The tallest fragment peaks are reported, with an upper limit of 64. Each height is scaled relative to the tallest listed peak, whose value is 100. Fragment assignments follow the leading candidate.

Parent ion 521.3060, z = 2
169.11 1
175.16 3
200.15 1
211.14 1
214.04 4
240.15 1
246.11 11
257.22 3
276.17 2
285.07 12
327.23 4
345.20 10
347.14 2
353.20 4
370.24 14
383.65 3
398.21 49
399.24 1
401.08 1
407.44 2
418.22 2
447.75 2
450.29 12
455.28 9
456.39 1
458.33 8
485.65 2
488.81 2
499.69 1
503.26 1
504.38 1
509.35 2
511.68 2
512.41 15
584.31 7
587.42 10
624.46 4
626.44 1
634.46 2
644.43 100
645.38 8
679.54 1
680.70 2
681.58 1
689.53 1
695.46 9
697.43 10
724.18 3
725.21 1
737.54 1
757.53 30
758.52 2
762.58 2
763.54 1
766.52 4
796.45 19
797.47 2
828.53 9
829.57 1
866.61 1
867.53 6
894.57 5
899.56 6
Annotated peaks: y1 +R = 175.16, y2 +A = 246.11, y3 +V = 345.20, y4 +I = 458.33, y5 +E = 587.42, y6 +G = 644.43, y7 +L = 757.53, y8 +A = 828.53, y9 +A = 899.56, y9²⁺ = 450.29, b3 +AAA = 214.04, b4 +A = 285.07, b5 +L = 398.21, b6 +G = 455.28, b7 +E = 584.31, b8 +I = 697.43, b9 +V = 796.45, b10 +A = 867.53, y3-H2O = 327.23, a4 = 257.22, a5 or y7-H2O²⁺ = 370.24, precursor-H2O²⁺ = 512.41, b5 isotope = 399.24, b6 isotope = 456.39, y6 isotope = 645.38, y7 isotope = 758.52, b9 isotope = 797.47, y8 isotope = 829.57
Match: AAAALGEIVAR (99%)
Mods: none
Calculated mass: 1040.5978 Da
Error: -0.4 ppm
Bonds covered: 9 of 10
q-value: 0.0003
Measured neutral mass: 1040.597 Da
Order not shown by the fragments: none

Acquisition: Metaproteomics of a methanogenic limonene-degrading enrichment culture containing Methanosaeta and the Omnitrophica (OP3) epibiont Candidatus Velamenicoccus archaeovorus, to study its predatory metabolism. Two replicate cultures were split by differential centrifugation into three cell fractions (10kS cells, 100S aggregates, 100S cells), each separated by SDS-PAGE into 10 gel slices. Proteolysis: trypsin. Instrument: LTQ Orbitrap Velos, CID. Fragments were measured at unit resolution, so match them within 0.5 m/z.